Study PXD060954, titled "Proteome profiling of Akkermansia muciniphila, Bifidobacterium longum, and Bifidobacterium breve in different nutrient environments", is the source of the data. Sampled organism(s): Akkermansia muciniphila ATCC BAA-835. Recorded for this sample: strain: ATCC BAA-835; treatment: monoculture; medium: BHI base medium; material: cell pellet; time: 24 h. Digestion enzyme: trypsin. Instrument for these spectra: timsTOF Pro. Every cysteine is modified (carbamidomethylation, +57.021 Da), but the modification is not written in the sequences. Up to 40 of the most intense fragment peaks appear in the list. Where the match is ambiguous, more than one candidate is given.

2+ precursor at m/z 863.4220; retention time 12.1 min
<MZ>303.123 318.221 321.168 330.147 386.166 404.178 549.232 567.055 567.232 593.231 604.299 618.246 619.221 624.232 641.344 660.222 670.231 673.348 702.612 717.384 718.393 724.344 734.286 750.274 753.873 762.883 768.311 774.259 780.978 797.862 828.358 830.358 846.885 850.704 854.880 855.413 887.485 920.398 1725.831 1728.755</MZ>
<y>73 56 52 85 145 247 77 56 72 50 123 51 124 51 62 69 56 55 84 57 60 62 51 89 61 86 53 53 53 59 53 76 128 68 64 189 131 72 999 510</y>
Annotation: {"1725.83": "parent+", "404.18": "b4+", "386.17": "b4-H2O+", "887.49": "y9+", "604.30": "y6+", "762.88": "y15++", "549.23": "b5-H2O+", "303.12": "b3+", "567.23": "b5+", "753.87": "y15-H2O++", "717.38": "y7+", "768.31": "b7+"}
Likeliest peptide: SNTTYSNAGLINNTAGK (0.90)
Chemical formula: C71H116N22O28
Error: -2.0 ppm
Share of listed intensity explained: 47%
Bonds covered: 8 of 16
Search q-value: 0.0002
Measured neutral mass: 1724.829 Da